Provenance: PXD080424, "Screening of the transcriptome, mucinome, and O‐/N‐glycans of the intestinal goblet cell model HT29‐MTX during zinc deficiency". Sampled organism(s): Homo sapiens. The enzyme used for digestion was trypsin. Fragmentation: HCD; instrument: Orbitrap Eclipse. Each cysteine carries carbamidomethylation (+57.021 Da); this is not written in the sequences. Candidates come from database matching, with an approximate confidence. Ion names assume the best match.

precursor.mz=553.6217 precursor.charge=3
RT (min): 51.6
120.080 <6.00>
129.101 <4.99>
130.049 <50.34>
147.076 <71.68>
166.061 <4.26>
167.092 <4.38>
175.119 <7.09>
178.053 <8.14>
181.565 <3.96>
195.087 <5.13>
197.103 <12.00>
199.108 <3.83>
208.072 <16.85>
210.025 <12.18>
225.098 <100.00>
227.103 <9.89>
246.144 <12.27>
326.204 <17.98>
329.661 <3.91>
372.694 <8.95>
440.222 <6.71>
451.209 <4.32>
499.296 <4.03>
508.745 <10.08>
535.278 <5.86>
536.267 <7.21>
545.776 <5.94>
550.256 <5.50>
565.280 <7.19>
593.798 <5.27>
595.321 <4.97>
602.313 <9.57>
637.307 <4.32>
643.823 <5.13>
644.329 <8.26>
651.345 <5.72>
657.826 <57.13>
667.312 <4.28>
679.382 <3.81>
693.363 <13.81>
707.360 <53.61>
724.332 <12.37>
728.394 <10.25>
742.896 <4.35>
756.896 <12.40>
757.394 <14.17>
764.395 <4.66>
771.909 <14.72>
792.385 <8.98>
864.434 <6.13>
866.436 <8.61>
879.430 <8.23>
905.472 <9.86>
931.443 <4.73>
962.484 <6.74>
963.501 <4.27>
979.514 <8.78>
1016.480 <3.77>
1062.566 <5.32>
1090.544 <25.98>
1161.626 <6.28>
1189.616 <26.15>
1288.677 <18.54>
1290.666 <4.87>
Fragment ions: y1 +Q = 147.08, y2 +V = 246.14, b2 +SH = 225.10, b5 +PEV = 550.26, b6 +S = 637.31, b8 +IE = 879.43, b8^2 = 440.22, b9 +H = 1016.48, b9^2 = 508.75, b10^2 +L = 565.28, b11^2 +G = 593.80, b12^2 +Q = 657.83, b13^2 +V = 707.36, b14^2 +V = 756.90, y1-NH3 = 130.05, a2 = 197.10, internal PE-CO = 199.11, internal PE = 227.10, b14^2+i = 757.39
Assignment: SHPEVSIEHLGQVVQ - 0.99
Chemical formula: C72H115N21O24
Calculated monoisotopic mass: 1657.8424 Da
Precursor error: +0.5 ppm
Share of listed intensity explained: 54%
Cleavage: one end was not made by the enzyme
Stretches of unproven order: S1-H2, P3-V5, I7-E8